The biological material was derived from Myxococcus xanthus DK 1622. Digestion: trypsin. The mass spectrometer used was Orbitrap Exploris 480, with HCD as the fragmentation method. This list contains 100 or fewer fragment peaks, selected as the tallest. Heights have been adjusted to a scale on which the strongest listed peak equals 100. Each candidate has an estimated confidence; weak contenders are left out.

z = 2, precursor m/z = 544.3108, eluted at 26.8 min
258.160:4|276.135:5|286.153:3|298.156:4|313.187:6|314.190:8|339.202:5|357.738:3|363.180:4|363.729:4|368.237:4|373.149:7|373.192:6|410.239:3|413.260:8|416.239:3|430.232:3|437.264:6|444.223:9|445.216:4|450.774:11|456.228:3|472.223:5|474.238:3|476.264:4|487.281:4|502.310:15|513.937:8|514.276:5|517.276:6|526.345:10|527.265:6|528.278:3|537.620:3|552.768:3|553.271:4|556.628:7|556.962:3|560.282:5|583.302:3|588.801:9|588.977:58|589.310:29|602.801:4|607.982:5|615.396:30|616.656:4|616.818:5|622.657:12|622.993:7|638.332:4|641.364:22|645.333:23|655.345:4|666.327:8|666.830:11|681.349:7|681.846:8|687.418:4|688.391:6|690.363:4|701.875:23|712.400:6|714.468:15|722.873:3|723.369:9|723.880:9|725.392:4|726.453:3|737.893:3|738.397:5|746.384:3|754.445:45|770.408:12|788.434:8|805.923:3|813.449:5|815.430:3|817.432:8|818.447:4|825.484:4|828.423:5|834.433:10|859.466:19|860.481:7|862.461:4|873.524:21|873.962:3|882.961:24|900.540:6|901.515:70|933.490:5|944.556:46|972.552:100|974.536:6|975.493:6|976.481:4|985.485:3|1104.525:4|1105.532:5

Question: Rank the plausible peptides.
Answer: ILREEIFAP (firm)

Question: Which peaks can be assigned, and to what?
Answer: 528.278 [int(LREE)]; 641.364 [b5]; 726.453 [a6]; 754.445 [b6]; 873.524 [a7]; 901.515 [b7]; 944.556 [a8]; 972.552 [b8]; 974.536 [y8]